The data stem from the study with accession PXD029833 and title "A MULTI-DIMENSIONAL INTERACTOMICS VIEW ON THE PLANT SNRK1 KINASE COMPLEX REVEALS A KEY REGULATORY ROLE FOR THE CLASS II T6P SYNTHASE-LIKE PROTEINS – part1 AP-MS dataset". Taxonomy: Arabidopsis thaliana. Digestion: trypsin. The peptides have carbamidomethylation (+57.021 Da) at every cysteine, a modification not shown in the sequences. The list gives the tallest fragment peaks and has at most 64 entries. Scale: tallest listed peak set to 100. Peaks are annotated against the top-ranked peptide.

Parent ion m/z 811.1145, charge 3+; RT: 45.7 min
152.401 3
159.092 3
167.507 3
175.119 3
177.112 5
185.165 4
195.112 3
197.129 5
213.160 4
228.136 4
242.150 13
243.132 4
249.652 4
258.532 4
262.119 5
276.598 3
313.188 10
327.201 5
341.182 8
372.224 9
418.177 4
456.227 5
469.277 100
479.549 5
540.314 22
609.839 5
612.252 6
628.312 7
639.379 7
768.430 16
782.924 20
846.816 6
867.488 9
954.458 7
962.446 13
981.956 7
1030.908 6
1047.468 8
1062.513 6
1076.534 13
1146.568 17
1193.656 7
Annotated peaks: 372.224 y3 +PQK, 469.277 y4 +P, 540.314 y5 +A, 639.379 y6 +V, 768.430 y7 +E, 867.488 y8 +V, 242.150 b3 +AAV, 313.188 b4 +A, 628.312 b6 +WE, 1193.656 b12, 782.924 b15^2 +IEE, 185.165 int(LV-28), 195.112 int(PP), 213.160 int(LV), 243.132 int(IE), 159.092 imm. W
Best candidate: AAVAWEAGKPLVIEEVEVAPPQK - 90%
Calculated monoisotopic mass: 2430.3159 Da
Intensity explained: 60%
Bond coverage: 10 of 22
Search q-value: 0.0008
Observed mass: 2430.322 Da
Residues the ladder does not order: A1-V3, W5-E6, A7-V12, I13-E15, P21-K23